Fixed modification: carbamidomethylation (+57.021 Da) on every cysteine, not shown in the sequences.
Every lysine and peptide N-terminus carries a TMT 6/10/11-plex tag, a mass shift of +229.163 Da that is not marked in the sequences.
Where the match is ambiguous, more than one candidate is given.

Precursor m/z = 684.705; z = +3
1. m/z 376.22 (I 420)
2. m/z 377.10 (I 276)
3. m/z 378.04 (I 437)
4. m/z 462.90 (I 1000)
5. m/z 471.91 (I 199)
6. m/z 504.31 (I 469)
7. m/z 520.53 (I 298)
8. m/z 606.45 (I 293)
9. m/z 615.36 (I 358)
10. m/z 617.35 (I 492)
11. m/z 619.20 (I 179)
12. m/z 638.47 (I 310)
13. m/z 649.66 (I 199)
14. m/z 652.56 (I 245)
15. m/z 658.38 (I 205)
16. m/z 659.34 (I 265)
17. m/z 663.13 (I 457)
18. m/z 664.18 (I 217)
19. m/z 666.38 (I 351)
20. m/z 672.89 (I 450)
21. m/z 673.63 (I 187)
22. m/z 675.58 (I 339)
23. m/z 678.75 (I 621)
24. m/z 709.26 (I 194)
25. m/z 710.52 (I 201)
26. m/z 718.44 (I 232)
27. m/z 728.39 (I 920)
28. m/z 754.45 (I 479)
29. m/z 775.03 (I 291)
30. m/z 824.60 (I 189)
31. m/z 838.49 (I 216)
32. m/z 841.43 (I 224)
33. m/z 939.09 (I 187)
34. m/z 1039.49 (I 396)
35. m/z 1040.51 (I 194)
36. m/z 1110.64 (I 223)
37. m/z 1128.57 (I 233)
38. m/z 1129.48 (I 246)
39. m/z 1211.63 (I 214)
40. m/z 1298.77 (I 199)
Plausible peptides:
* ENAALLTAN(+0.98)GLHLSQNR: very high, 98%
Modified residues: deamidation on N9
Molecular formula: C84[13C]4H147N26[15N]O29
Theoretical neutral mass: 2051.0963 Da
Matched intensity: 63%
Protein's organism: Homo sapiens
Precursor neutral mass: 2051.093 Da
Order not shown by the fragments: E1-A4, G10-L11, S14-R17
Peaks accounted for: y8^2+ = 462.90, b7^2+ = 471.91, y4 = 504.31, y9^2+ = 520.53, y11^2+ = 606.45, b4 = 615.36, y5 = 617.35, b11^2+ = 649.66, y12^2+ = 663.13, precursor-H2O^3+ = 678.75, b12^2+ = 718.44, b5 = 728.39, y6 = 754.45, b13^2+ = 775.03, y16-H2O^2+ = 838.49, b6 = 841.43, y9 = 1039.49, y9 isotope = 1040.51, y10 or b9-H2O = 1110.64, b9 = 1128.57, y11 = 1211.63, b11 = 1298.77

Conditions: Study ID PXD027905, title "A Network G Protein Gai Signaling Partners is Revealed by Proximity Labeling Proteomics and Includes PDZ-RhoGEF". Organism of origin: Homo sapiens. Proteins were cut into peptides with trypsin. The instrument was Orbitrap Fusion, and the fragmentation method was CID. Expect fragment mass errors of up to 0.5 m/z.